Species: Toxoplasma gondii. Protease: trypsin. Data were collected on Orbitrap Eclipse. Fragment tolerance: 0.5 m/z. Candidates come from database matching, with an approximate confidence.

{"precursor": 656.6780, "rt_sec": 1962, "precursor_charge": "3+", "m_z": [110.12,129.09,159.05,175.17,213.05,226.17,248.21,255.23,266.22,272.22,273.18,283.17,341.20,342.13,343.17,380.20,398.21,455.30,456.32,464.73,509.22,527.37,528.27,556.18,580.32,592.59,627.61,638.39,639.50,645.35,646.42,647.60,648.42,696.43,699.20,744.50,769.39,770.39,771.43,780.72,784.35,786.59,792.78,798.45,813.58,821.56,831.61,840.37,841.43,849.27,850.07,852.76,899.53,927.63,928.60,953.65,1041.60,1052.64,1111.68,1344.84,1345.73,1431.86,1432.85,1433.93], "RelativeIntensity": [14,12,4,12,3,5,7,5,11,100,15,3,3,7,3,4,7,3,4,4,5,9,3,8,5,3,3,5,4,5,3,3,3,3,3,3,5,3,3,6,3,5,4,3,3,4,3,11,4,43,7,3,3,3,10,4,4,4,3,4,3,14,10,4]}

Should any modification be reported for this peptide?
No modification to report.

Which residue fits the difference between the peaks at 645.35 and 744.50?
Here the gap is 99.15, a match for valine (V) with its residue mass of 99.07.

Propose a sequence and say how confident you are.
HKSYEVLAIEEGPKDPR (98%)

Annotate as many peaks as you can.
175.17 (y1); 272.22 (y2); 798.45 (y7); 927.63 (y8); 1111.68 (y10); 556.18 (y10 2+); 266.22 (b2); 645.35 (b5); 744.50 (b6); 928.60 (b8); 1041.60 (b9); 849.27 (b15 2+); 255.23 (y2-NH3); 248.21 (b2-H2O); 110.12 (H immonium)

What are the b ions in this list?
b2, b5, b6, b8, b9 and b15.